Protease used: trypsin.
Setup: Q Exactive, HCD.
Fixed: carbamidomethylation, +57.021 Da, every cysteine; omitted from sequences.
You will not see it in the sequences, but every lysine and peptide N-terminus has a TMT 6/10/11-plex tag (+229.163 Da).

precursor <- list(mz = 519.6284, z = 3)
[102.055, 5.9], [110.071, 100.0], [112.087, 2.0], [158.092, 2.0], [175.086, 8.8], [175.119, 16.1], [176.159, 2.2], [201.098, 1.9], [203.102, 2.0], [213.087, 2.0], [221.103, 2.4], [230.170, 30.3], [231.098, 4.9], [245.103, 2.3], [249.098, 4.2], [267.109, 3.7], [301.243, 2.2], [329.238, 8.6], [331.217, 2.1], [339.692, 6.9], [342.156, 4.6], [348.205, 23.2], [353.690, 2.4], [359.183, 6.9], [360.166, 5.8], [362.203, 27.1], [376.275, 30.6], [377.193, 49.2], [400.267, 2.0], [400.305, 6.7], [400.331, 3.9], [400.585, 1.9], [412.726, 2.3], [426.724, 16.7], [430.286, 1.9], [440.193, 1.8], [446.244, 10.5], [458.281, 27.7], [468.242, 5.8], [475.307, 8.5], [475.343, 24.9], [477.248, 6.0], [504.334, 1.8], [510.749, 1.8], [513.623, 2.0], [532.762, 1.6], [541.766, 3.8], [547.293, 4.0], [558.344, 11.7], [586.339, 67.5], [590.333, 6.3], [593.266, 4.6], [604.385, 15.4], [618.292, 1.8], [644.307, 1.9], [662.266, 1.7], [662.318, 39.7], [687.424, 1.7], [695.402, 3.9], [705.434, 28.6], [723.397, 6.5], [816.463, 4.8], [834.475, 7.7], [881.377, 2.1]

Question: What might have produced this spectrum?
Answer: VEQHETEVK (99%)

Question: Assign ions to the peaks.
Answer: imm. E (102.055); imm. H (110.071); internal-ET-CO (203.102); internal-ET-H2O (213.087); cleaved tag (230.170); internal-ET (231.098); internal-HE-H2O (249.098); internal-HE (267.109); a1 (301.243); b1 (329.238); b4-NH3++ (353.690); b4++ (362.203); y1 (376.275); b5++ (426.724); a2 (430.286); b2 (458.281); b6-H2O++ (468.242); y2 (475.343); b6++ (477.248); p-H2O+++ (513.623); b7-H2O++ (532.762); b7++ (541.766); a3 (558.344); b3 (586.339); y3 (604.385); y4-H2O (687.424); a4 (695.402); y4 (705.434); b4 (723.397); y5-H2O (816.463); y5 (834.475)